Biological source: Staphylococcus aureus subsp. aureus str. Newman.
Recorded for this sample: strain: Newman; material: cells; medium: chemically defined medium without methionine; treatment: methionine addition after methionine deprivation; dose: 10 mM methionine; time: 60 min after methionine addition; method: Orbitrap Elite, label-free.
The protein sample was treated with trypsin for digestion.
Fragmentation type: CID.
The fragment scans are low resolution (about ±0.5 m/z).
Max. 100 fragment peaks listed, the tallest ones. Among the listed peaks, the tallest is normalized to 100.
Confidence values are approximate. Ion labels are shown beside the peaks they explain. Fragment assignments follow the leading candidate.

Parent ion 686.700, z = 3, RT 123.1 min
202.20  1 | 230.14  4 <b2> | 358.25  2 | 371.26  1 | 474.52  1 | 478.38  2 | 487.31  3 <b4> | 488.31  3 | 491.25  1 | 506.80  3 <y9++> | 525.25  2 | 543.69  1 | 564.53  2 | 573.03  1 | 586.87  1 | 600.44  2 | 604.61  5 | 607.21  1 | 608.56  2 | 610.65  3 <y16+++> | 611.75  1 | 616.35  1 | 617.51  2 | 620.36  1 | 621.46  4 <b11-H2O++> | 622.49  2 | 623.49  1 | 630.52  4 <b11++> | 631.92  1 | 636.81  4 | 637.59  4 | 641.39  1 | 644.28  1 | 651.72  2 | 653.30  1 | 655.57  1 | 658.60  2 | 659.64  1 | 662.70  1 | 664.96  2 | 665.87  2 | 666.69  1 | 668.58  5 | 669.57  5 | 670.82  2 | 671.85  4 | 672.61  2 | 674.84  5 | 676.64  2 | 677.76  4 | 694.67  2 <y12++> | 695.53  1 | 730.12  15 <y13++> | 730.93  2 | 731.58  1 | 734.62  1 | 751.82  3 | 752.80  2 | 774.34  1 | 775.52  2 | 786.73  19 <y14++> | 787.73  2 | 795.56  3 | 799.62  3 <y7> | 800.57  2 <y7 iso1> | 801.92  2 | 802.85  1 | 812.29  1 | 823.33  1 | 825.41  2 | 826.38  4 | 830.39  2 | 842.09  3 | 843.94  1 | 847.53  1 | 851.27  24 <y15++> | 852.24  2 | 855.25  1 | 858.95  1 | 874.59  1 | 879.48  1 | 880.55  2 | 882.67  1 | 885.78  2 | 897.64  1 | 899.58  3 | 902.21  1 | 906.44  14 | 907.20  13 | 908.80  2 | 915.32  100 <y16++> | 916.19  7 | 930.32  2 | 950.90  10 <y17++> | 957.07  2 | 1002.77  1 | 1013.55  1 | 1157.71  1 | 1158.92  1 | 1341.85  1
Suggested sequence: [Carbamidomethyl]-TAQELADFLGRPVDEIVK
Estimated probability: 85%
Competing matches: none of these - 15%
Modifications: carbamidomethylation on the N-terminus
Formula: C91H148N24O30
Share of listed intensity explained: 50%
Backbone bonds with an ion: 8 of 17
Source protein: Proline--tRNA ligase (proS, A6QGG3)
Neutral mass: 2057.078 Da